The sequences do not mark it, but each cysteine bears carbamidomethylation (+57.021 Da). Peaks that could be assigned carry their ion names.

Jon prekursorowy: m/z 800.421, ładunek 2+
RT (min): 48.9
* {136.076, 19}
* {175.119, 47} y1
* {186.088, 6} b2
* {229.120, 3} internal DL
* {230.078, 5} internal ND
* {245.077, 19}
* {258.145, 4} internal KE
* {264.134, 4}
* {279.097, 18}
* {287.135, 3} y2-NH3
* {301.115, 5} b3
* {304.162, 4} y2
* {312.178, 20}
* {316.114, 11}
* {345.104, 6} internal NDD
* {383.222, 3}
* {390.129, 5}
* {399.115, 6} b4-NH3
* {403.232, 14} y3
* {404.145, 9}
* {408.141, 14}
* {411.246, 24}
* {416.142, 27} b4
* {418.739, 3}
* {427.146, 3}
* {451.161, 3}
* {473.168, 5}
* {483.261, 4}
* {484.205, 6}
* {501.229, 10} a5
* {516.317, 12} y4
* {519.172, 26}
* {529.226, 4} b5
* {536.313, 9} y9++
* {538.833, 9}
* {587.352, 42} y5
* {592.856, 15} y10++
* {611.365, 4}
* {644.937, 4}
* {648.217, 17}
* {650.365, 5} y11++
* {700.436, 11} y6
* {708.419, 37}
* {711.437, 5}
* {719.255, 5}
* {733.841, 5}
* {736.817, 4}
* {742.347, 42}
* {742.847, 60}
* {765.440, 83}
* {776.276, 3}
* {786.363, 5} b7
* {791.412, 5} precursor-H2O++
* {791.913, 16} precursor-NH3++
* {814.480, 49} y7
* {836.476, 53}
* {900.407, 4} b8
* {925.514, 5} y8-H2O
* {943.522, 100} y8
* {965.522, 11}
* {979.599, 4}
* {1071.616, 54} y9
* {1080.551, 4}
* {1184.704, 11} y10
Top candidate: ANDDLKENIAIVER
Estimated probability: 99%
PTMs: none | Molecular formula: C67H114N20O25 | Calculated monoisotopic mass: 1598.8264 Da | Bonds covered: 12 of 13 | Stretches of unproven order: A1-N2

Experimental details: Organism: Mus musculus. The sample: material: soleus muscle fiber sarcoplasm, laser-microdissected; extract: tryptic digest. Proteins were subjected to digestion with trypsin. What were the spectra measured on? Q Exactive.